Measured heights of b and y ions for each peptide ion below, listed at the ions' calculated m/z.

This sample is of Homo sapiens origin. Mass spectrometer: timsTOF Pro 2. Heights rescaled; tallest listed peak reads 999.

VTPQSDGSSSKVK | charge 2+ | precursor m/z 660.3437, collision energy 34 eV
246.181	266	y2
298.176	204	b3
426.235	196	b4
461.308	44	y4
513.267	115	b5
628.294	174	b6
635.372	222	y6
685.315	100	b7
692.394	244	y7
807.421	296	y8
859.379	96	b9
894.453	544	y9
1022.511	192	y10
1119.564	999	y11
1173.575	111	b12

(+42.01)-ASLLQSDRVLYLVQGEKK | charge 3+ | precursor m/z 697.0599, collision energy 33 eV
314.171	328	b3
404.250	127	y3
427.255	288	b4
457.241	257	b8++
461.272	216	y4
506.775	458	b9++
589.330	368	y5
642.346	142	b6
644.848	65	b11++
688.399	263	y6
701.390	207	b12++
724.417	127	y12++
750.925	179	b13++
767.933	377	y13++
801.483	189	y7
831.962	999	y14++
888.504	213	y15++
907.986	241	b16++
913.474	186	b8
945.046	142	y16++
964.546	272	y8
988.562	176	y17++
1012.542	173	b9
1077.630	71	y9
1125.626	68	b10
1288.690	170	b11
1401.774	31	b12

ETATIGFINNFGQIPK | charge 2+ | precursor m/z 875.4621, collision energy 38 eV
403.182	777	b4
542.330	153	y5
573.288	486	b6
720.356	500	b7
803.441	347	y7
833.440	305	b8
917.484	999	y8
1030.568	389	y9
1177.636	846	y10
1234.658	791	y11
1347.742	708	y12

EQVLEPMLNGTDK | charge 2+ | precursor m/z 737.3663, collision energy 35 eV
258.108	173	b2
262.140	355	y2
357.177	309	b3
363.187	100	y3
420.209	179	y4
470.261	322	b4
534.252	398	y5
599.304	359	b5
647.336	193	y6
778.376	202	y7
827.397	73	b7
875.429	999	y8
1004.472	159	y9
1117.556	362	y10
1216.624	173	y11

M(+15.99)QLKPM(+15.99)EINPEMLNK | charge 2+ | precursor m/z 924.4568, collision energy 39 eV
276.101	999	b2
389.185	731	b3
505.280	343	y4
517.280	731	b4
731.376	641	y6
845.419	537	y7
890.411	194	b7
958.503	492	y8
1003.495	760	b8

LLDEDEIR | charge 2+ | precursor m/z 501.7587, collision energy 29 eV
227.175	47	b2
288.203	70	y2
342.202	67	b3
417.246	78	y3
532.273	143	y4
586.272	20	b5
661.315	183	y5
715.314	32	b6
776.342	999	y6
889.426	232	y7